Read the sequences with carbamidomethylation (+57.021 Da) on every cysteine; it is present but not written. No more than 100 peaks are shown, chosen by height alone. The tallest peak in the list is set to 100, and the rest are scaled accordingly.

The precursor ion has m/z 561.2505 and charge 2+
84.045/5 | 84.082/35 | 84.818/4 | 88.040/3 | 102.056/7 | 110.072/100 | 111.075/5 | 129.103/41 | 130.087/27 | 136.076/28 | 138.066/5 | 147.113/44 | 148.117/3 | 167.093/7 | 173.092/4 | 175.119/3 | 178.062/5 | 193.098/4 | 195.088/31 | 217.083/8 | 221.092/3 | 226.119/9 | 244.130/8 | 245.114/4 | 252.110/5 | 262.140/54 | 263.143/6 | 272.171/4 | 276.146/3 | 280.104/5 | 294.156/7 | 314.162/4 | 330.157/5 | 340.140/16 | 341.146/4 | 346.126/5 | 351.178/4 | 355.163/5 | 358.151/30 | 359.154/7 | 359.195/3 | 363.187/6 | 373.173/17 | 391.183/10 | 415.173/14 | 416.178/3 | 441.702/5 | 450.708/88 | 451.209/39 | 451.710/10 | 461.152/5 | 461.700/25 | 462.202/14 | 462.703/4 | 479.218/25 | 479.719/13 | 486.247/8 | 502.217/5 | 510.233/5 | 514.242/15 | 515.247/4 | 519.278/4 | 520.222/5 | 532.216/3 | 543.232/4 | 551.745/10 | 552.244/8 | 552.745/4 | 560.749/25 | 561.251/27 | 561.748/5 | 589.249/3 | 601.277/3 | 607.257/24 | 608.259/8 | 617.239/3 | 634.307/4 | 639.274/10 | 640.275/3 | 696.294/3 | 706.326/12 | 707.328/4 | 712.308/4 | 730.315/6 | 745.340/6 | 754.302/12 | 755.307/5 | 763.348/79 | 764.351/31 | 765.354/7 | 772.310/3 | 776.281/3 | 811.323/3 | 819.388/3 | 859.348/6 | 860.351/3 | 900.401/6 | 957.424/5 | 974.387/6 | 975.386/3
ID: KDDEEKDDK (prob. 90%)
PTMs: none
Molecular formula: C44H72N12O22
Mass error: -1.8 ppm
Bonds covered: 7 of 8
Protein match: Nuclear receptor corepressor 1 (Ncor1, Q60974)
Residues: 533-541
Observed mass: 1120.486 Da
Identified fragments: E-H2O immonium = 84.045, K-NH3 immonium = 84.082, D immonium = 88.040, E immonium = 102.056, y1-H2O+ = 129.103, y1-NH3+ = 130.087, y1+ = 147.113, y1+ 13C = 148.117, b2-H2O+ = 226.119, b2+ = 244.130, y2-NH3+ = 245.114, y2+ = 262.140, y2+ 13C = 263.143, y3-H2O+ = 359.154, b6++ = 373.173, internal DEEK = 502.217, precursor++ = 561.251, precursor++ 13C = 561.748, a5+ = 589.249, b5+ = 617.239, y5+ = 634.307, b6+ = 745.340, y6+ = 763.348, y6+ 13C = 764.351, y6+ 13C2 = 765.354
Further peaks fit a co-eluting peptide: YGHGVSEEDK/2 at m/z 560.75, with b2+ = 221.092, b3+ = 358.151, y3+ = 391.183, b4+ = 415.173, b5+ = 514.242, b6+ = 601.277, y5+ = 607.257, y6+ = 706.326, b7+ = 730.315, y8+ = 900.401, y9+ = 957.424, b9+ = 974.387

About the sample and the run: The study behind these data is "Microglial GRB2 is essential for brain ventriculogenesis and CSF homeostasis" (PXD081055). The origin of the sample is Mus musculus. Recorded for this sample: material: whole brain; genotype: wild type (Grb2 fl/fl control). Cleavage enzyme: trypsin. Acquired on Q Exactive Plus with HCD.